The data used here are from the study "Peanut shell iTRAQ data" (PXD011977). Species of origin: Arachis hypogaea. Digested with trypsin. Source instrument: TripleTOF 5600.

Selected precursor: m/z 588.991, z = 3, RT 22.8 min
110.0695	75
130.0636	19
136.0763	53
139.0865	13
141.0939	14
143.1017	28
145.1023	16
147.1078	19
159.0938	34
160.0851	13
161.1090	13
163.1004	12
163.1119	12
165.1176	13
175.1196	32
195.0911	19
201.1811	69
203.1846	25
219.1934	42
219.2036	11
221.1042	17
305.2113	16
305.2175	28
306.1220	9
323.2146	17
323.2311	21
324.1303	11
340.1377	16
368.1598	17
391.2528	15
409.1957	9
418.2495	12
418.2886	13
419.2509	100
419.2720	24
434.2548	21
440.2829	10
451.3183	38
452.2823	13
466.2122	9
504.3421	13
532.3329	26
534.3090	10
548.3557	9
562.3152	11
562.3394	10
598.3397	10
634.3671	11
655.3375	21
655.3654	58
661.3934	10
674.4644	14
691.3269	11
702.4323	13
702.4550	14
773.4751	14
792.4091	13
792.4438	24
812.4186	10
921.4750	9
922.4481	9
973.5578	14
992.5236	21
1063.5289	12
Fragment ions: 110.0695 is imm H, 136.0763 is imm Y, 175.1196 is y1, 305.2113 is intact tag, 324.1303 is EHG internal, 368.1598 is GYF internal, 418.2495 is y3-NH3, 419.2509 is b1, 504.3421 is a2, 532.3329 is b2, 598.3397 is y4, 655.3654 is y5, 702.4550 is b4, 773.4751 is b5, 792.4091 is y6, 921.4750 is y7, 973.5578 is b7, 1063.5289 is y9
Proposed peptide: [iTRAQ8plex]-NLGIAAEHGYFLR
Confidence in the match: highly likely
Order not fixed by the main ion series: G3-I4, Y10-L12